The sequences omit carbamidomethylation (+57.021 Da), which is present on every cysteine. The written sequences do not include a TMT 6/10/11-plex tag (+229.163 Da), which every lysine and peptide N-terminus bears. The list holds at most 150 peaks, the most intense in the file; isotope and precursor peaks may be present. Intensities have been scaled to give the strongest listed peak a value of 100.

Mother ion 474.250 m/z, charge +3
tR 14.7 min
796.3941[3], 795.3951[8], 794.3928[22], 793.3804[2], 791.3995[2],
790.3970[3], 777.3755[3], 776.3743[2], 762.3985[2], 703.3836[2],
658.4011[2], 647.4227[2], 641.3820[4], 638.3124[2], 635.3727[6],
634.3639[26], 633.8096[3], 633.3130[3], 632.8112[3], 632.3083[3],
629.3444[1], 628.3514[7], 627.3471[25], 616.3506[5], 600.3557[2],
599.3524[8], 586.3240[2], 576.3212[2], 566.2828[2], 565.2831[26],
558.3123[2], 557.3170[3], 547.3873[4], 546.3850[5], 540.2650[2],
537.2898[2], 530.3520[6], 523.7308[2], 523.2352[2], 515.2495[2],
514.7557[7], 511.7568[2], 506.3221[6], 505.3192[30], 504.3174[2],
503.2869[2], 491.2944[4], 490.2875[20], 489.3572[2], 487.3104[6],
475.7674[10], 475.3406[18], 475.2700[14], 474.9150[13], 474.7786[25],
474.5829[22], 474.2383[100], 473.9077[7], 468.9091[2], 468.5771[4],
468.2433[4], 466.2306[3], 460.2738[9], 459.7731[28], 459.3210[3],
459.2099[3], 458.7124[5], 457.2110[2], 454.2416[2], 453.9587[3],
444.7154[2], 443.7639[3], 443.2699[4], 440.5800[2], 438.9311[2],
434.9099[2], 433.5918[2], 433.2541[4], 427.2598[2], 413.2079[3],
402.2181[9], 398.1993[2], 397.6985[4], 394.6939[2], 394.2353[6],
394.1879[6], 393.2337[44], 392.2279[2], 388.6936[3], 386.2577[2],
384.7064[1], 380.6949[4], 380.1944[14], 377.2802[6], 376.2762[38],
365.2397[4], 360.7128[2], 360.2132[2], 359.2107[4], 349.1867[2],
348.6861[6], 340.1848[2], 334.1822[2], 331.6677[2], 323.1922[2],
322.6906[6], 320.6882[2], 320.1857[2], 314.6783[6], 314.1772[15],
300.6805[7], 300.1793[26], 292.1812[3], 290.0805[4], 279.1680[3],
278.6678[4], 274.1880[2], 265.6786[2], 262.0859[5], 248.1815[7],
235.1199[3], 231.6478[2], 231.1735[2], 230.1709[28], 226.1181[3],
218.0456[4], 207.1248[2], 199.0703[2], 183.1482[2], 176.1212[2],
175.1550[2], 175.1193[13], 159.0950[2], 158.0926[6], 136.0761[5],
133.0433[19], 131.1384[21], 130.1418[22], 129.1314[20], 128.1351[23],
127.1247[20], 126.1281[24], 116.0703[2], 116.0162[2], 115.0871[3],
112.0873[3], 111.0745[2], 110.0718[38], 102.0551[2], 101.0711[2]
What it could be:
- YPHCEEK - high, 99%
Modified residues: only the fixed ones
Calculated monoisotopic mass: 1419.7222 Da
Explained intensity: 51%
Backbone bonds with an ion: 6 of 6
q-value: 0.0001
Protein: C-X-C motif chemokine 14 (Cxcl14, Q8K453)
Residues: 48-54
Precursor neutral mass: 1419.728 Da
Order taken from the database: none
Fragment assignments: 376.2762 (y1), 505.3192 (y2), 634.3639 (y3), 794.3928 (y4), 397.6985 (y4^2), 466.2306 (y5^2), 514.7557 (y6^2), 393.2337 (b1), 490.2875 (b2), 627.3471 (b3), 314.1772 (b3^2), 394.1879 (b4^2), 458.7124 (b5^2), 523.2352 (b6^2), 487.3104 (y2-H2O), 616.3506 (y3-H2O), 388.6936 (y4-H2O^2), 365.2397 (a1), 599.3524 (a3), 468.2433 (precursor-H2O^3), 468.5771 (precursor-NH3^3), 207.1248 (PH-CO internal), 235.1199 (PH internal), 262.0859 (CE-CO internal), 290.0805 (CE internal), 102.0551 (Imm-E), 110.0718 (Imm-H), 133.0433 (Imm-C(cam)), 136.0761 (Imm-Y), 230.1709 (whole tag), 126.1281 (reporter), 127.1247 (reporter), 128.1351 (reporter), 129.1314 (reporter), 130.1418 (reporter), 131.1384 (reporter), 111.0745 (Imm-H isotope), 231.1735 (whole tag isotope), 314.6783 (b3^2 isotope), 377.2802 (y1 isotope), 394.2353 (b1 isotope), 398.1993 (y4^2 isotope), 459.2099 (b5^2 isotope), 468.9091 (precursor-NH3^3 isotope), 491.2944 (b2 isotope), 506.3221 (y2 isotope), 600.3557 (a3 isotope), 628.3514 (b3 isotope), 635.3727 (y3 isotope), 795.3951 (y4 isotope), 796.3941 (y4 2nd isotope)

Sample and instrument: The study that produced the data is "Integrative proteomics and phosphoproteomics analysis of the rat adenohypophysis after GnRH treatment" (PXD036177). Species: Rattus norvegicus. Sample conditions: material: adenohypophysis; multiplexed conditions: negative control and GnRH (gonadorelin) treated. enzyme=trypsin. Mass spectrometer: Q Exactive HF. Fragmentation method: HCD.